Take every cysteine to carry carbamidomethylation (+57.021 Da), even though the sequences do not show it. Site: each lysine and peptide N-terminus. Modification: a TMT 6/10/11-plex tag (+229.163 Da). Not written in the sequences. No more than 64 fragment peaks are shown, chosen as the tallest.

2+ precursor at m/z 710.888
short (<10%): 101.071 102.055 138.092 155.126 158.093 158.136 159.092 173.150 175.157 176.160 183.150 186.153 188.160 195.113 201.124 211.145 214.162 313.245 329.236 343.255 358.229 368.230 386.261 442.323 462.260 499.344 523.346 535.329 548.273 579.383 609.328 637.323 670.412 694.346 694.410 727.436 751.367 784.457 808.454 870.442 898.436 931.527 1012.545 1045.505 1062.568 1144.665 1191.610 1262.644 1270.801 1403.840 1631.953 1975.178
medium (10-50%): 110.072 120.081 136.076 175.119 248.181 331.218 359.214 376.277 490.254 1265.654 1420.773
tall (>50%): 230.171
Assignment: EMFGGFFK 99%
Elemental formula: C63[13C]8H103N11[15N]2O15S
Monoisotopic mass: 1419.7626 Da
Intensity explained: 57%
Bonds covered: 7 of 7
Organism: Homo sapiens
Neutral mass: 1419.761 Da
Peak labels:
102.055,imm(E)
120.081,imm(F)
230.171,cleaved tag
331.218,a1
359.214,b1
376.277,y1
462.260,a2
490.254,b2
523.346,y2
609.328,a3
637.323,b3
670.412,y3
694.346,b4
727.436,y4
751.367,b5
784.457,y5
870.442,a6
898.436,b6
931.527,y6
1045.505,b7
1062.568,y7
1420.773,precursor

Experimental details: Taxonomy: Homo sapiens. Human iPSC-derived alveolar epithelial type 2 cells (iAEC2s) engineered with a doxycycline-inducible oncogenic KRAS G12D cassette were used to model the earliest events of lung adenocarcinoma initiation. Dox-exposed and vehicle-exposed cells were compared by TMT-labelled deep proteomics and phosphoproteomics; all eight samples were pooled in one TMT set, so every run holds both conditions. The sample: strain: iPSC line with NKX2-1 GFP and SFTPC tdTomato reporters; material: iPSC-derived alveolar epithelial type 2 cells; genotype: doxycycline-inducible KRAS G12D in AAVS1; extract: whole proteome; tmt mix: doxycycline vs vehicle. Proteins were subjected to digestion with trypsin. Instrument | Q Exactive HF-X. Note that fragments of known charge are reported as if singly charged.